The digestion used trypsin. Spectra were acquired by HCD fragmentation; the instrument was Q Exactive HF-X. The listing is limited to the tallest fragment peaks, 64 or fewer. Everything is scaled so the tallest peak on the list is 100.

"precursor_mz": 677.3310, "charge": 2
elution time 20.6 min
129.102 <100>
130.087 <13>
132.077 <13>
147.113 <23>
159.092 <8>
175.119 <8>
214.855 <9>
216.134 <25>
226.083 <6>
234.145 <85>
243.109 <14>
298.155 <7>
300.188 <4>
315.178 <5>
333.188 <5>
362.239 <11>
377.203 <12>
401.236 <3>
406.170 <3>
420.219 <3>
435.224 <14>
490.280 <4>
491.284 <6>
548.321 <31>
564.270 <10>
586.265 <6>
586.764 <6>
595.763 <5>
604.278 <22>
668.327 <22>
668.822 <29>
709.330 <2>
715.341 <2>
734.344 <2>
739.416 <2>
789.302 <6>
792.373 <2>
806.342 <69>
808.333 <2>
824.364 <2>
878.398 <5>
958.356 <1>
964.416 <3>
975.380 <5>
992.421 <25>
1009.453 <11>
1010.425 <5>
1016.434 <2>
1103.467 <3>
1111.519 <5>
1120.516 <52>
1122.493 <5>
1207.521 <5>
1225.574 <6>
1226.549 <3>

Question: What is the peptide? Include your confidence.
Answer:
  NQYREDWKSK, probability 0.99

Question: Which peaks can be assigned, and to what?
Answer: y1 (147.113), y2 (234.145), y3 (362.239), y4 (548.321), b2 (243.109), b3 (406.170), b6 (806.342), b7 (992.421), b8 (1120.516), b9(2+) (604.278), y1-H2O (129.102), y1-NH3 (130.087), y2-H2O (216.134), b2-NH3 (226.083), b9-NH3(2+) (595.763), parent-H2O(2+) (668.327), parent-NH3(2+) (668.822), imm. W (159.092)

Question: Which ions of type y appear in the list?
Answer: y1, y2, y3 and y4.

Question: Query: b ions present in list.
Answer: b2, b3, b6, b7, b8 and b9.

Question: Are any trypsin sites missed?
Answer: 2 missed: after R4 and K8.